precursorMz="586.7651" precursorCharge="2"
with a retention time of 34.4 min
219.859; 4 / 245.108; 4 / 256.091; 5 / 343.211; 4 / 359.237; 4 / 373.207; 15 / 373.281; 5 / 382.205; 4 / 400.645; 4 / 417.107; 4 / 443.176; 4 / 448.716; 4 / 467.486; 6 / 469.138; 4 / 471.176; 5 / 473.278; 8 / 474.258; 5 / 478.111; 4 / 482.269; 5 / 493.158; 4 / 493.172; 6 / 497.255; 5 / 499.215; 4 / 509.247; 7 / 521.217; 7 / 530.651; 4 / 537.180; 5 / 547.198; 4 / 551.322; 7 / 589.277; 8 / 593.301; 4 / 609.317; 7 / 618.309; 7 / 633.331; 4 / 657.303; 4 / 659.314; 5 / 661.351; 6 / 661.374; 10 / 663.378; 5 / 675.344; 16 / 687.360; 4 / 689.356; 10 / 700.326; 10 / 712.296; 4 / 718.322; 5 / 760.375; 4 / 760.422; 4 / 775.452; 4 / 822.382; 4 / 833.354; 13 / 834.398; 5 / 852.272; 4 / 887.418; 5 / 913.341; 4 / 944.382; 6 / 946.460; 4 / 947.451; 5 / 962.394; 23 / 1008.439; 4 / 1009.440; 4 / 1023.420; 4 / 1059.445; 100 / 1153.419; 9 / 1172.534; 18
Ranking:
1. LPEDEDTPEK (confidence 99%)
Mods: none
Formula: C49H77N11O22
Calculated mass: 1171.5245 Da
Precursor mass error: -7.5 ppm
Intensity explained: 42%
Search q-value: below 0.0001
Protein's organism: Schizosaccharomyces pombe
Neutral mass: 1171.516 Da
Stretches of unproven order: P8-K10
Fragment matches:
* 1059.445 = y9
* 962.394 = y8
* 1172.534 = p
* 373.207 = y3
* 833.354 = y7
* 589.277 = y5
* 521.217 = y9-H2O++
* 944.382 = y8-H2O
* 474.258 = y4
* 718.322 = y6
* 443.176 = internal-EDTP

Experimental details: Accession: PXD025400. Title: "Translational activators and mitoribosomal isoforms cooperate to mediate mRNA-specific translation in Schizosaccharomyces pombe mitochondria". The sample analysed here came from Schizosaccharomyces pombe 927. The sample: material: mitochondria; extract: anti-cMyc immunoprecipitate. Digested with trypsin. Instrument = timsTOF Pro.